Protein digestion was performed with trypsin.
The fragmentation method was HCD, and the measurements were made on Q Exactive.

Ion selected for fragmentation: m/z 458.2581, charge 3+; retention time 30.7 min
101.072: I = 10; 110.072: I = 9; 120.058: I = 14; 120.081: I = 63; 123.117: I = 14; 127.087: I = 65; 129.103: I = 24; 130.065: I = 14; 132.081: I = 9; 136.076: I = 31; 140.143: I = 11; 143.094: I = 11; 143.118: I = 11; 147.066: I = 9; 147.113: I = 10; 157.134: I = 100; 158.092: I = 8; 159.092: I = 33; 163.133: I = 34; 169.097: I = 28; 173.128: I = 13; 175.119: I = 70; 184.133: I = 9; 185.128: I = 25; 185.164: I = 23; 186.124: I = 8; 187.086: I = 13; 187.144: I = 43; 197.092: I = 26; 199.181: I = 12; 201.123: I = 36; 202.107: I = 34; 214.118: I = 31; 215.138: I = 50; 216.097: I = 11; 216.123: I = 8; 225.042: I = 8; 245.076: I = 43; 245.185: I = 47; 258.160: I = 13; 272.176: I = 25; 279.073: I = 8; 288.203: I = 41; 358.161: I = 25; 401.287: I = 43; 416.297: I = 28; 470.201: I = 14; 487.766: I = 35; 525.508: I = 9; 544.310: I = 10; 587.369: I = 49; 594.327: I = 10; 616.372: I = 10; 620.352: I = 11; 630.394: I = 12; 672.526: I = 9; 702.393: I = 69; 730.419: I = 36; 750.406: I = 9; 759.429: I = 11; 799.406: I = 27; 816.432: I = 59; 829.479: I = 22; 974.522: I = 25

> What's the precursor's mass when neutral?
Result 1371.752 Da; calc: (m/z − 1.00728) × 3.

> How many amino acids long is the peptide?
11 residues.

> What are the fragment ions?
101.07  immonium Q
158.09  y1-17
159.09  immonium W
175.12  y1
258.16  a2
288.20  y2
416.30  y3
487.77  y8^2
544.31  y9^2
630.39  y5
759.43  y6
974.52  y8

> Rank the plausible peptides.
VWLSQEVDKLR
Assignment confidence: 99%

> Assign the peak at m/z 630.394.
Ion y5 is the peak at m/z 630.394: the last 5 residues (VDKLR), charge 1+.

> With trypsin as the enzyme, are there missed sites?
The number of missed sites is 1: after K9.

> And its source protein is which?
Sperm-associated antigen 5 (SPAG5, Q96R06), residues 1113 to 1123.

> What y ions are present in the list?
y1, y2, y3, y5, y6, y8 and y9.